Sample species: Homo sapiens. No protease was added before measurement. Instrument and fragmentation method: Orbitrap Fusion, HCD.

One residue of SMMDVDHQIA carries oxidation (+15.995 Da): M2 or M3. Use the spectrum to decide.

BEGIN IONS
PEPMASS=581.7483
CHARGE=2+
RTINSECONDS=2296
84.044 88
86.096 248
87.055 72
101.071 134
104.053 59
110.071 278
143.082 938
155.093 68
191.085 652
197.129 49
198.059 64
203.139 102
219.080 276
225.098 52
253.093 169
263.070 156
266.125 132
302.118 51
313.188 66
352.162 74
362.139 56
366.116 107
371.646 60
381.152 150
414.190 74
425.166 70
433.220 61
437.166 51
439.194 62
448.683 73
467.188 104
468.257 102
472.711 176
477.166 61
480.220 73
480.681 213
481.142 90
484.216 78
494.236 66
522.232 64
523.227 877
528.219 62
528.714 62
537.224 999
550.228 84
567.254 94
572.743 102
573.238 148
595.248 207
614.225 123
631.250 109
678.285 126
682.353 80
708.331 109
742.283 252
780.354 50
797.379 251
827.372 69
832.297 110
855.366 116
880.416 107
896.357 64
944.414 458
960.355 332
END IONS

The site is M3, and the peptide is written SMM[Oxidation]DVDHQIA. A fit to b2 at 219.080, y8++ at 472.711 and y8 at 944.414 is obtained with M3 and not with M2.

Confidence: 99%
Peaks accounted for: 537.224 [b9++] | 191.085 [a2] | 944.414 [y8] | 960.355 [b8] | 110.071 [H immonium] | 219.080 [b2] | 797.379 [y7] | 86.096 [L/I immonium] | 480.681 [b8++] | 472.711 [y8++] | 253.093 [internal DH] | 263.070 [internal M[Oxidation]D] | 381.152 [internal DHQ] | 573.238 [p-NH3++] | 101.071 [Q immonium] | 266.125 [internal HQ] | 832.297 [b7] | 366.116 [b3] | 880.416 [y8-CH4SO] | 467.188 [internal DVDH] | 203.139 [y2] | 572.743 [p-H2O++] | 468.257 [y4] | 481.142 [b4] | 84.044 [Q-NH3 immonium] | 682.353 [y6] | 352.162 [internal VDH] | 480.220 [internal VDHQ] | 313.188 [y3-H2O] | 494.236 [internal DHQI] | 896.357 [b8-CH4SO] | 528.714 [b9-NH3++] | 528.219 [b9-H2O++] | 477.166 [internal M[Oxidation]DVD] | 104.053 [M immonium] | 362.139 [internal M[Oxidation]DV] | 225.098 [internal DH-CO] | 302.118 [b3-CH4SO] | 780.354 [y7-NH3]